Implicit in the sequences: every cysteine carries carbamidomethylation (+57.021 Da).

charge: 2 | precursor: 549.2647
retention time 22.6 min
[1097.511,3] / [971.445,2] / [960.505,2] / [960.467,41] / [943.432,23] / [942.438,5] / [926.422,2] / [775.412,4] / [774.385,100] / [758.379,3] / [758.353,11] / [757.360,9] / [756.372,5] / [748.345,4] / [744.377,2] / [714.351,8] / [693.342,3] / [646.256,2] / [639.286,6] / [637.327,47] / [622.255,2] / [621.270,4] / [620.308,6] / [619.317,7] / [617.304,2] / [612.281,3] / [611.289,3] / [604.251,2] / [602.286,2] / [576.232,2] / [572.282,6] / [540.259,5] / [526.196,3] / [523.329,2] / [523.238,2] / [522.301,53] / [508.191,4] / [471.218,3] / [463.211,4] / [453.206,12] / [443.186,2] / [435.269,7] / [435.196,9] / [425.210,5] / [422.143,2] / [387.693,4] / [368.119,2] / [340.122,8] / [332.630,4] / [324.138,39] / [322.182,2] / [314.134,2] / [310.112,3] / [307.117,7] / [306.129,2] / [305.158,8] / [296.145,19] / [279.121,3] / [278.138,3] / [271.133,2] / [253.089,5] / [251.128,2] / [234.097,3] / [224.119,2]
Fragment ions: 322.182 = y2 +FR | 435.269 = y3 +L | 522.301 = y4 +S | 637.327 = y5 +D | 774.385 = y6 +H | 387.693 = y6^2+ | 960.467 = y7 +W | 324.138 = b2 +HW | 576.232 = b4 +HD | 305.158 = y2-17 | 619.317 = y5-18 | 620.308 = y5-17 | 756.372 = y6-18 | 757.360 = y6-17 | 943.432 = y7-17 | 306.129 = b2-18 | 443.186 = b3-18 | 453.206 = b7-18^2+ | 296.145 = a2 | 540.259 = precursor-18^2+ | 340.122 = internal HDS
Top candidate: HWHDSLFR (99%)
PTMs: none
Calculated monoisotopic mass: 1096.5203 Da
Error: -4.9 ppm
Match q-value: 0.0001
Measured neutral mass: 1096.515 Da
Order taken from the database: F7-R8

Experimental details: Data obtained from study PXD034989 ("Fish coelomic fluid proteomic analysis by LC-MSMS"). Protease: trypsin. The data come from timsTOF Pro.